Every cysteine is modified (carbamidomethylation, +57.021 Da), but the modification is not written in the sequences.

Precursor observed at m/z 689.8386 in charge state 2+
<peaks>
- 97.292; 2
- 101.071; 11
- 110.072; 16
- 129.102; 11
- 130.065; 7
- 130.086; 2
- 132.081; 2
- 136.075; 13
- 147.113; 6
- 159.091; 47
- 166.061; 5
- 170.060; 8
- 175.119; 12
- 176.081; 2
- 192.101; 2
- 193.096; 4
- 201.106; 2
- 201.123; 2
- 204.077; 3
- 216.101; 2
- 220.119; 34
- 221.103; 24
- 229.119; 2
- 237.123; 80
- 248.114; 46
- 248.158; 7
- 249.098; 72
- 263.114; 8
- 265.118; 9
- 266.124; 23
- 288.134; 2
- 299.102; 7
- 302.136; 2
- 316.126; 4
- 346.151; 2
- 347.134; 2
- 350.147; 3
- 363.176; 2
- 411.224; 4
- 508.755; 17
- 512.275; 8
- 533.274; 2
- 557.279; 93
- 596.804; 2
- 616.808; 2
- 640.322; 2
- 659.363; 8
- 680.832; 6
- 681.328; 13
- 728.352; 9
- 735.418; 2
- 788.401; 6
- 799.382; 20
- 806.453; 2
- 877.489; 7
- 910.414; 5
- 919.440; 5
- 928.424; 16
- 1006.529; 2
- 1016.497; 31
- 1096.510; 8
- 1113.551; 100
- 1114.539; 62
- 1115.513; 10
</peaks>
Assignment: QHPPMEGWIQR
Assignment confidence: 99%
PTMs: none
Elemental formula: C61H91N19O16S
Monoisotopic mass: 1377.6612 Da
Precursor error: +1.1 ppm
Bond coverage: 6 of 10
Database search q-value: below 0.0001
Source protein: M28-family zinc peptidase (CCNA_03205, A0A0H3CE84)
Taxon: Caulobacter vibrioides
Precursor neutral mass: 1377.663 Da
Peak annotations:
<peaks>
- 97.292; 2 ?
- 101.071; 11 a1
- 110.072; 16 H immonium
- 129.102; 11 ?
- 130.065; 7 ?
- 130.086; 2 ?
- 132.081; 2 ?
- 136.075; 13 ?
- 147.113; 6 ?
- 159.091; 47 W immonium
- 166.061; 5 ?
- 170.060; 8 ?
- 175.119; 12 y1
- 176.081; 2 ?
- 192.101; 2 ?
- 193.096; 4 ?
- 201.106; 2 ?
- 201.123; 2 ?
- 204.077; 3 ?
- 216.101; 2 ?
- 220.119; 34 ?
- 221.103; 24 ?
- 229.119; 2 ?
- 237.123; 80 ?
- 248.114; 46 b2-H2O
- 248.158; 7 ?
- 249.098; 72 b2-NH3
- 263.114; 8 ?
- 265.118; 9 ?
- 266.124; 23 b2
- 288.134; 2 ?
- 299.102; 7 ?
- 302.136; 2 ?
- 316.126; 4 ?
- 346.151; 2 b3-NH3
- 347.134; 2 ?
- 350.147; 3 ?
- 363.176; 2 b3
- 411.224; 4 ?
- 508.755; 17 y8 2+
- 512.275; 8 ?
- 533.274; 2 ?
- 557.279; 93 y9 2+
- 596.804; 2 ?
- 616.808; 2 y10-H2O 2+
- 640.322; 2 ?
- 659.363; 8 y5
- 680.832; 6 precursor-H2O 2+
- 681.328; 13 precursor-NH3 2+
- 728.352; 9 ?
- 735.418; 2 ?
- 788.401; 6 y6
- 799.382; 20 ?
- 806.453; 2 ?
- 877.489; 7 ?
- 910.414; 5 ?
- 919.440; 5 y7
- 928.424; 16 ?
- 1006.529; 2 ?
- 1016.497; 31 y8
- 1096.510; 8 ?
- 1113.551; 100 y9
- 1114.539; 62 ?
- 1115.513; 10 ?
</peaks>

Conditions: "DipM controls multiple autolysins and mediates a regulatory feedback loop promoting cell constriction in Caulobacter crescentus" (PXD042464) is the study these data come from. The sample was sourced from Caulobacter vibrioides. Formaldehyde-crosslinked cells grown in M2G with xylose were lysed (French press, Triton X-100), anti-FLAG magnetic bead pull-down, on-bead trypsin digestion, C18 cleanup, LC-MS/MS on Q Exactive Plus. The sample: strain: NA1000 derivative; material: cells; extract: anti-FLAG co-immunoprecipitation after formaldehyde crosslinking. The digest was prepared with trypsin. The instrument was Q Exactive Plus, and the fragmentation method was HCD.